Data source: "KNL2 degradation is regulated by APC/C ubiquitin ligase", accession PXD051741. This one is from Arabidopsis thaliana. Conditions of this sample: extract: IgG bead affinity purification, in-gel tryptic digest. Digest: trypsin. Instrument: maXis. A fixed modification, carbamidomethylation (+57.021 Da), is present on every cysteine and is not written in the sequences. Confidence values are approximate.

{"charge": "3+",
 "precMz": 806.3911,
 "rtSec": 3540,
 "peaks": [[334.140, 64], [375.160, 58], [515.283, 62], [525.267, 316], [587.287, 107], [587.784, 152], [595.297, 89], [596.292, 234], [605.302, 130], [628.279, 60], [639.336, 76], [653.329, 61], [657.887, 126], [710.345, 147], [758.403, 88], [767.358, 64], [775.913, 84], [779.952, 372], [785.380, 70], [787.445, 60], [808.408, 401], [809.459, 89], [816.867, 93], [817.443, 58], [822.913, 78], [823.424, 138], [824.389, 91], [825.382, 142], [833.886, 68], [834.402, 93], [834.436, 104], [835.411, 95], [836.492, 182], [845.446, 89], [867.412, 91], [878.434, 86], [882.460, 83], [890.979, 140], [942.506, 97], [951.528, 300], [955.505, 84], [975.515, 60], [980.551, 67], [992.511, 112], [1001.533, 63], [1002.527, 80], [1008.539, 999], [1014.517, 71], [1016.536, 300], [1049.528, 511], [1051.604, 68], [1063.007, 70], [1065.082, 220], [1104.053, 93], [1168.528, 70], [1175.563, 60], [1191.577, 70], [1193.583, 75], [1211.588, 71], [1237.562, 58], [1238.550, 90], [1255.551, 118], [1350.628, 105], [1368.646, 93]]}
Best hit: LHTLSADEWDSIPEIGDYSLR, probability 0.90
Precursor error: -1.3 ppm | Share of listed intensity explained: 21% | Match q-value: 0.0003 | Order taken from the database: L1-E8, W9-D10, P13-E14, D17-R21
Peak assignments:
653.329,y5
710.345,y6
823.424,y7
1049.528,y9
525.267,y9++
867.412,b8
1168.528,b10
1255.551,b11
628.279,b11++
1368.646,b12
767.358,y13-NH3++
1237.562,b11-H2O
1350.628,b12-H2O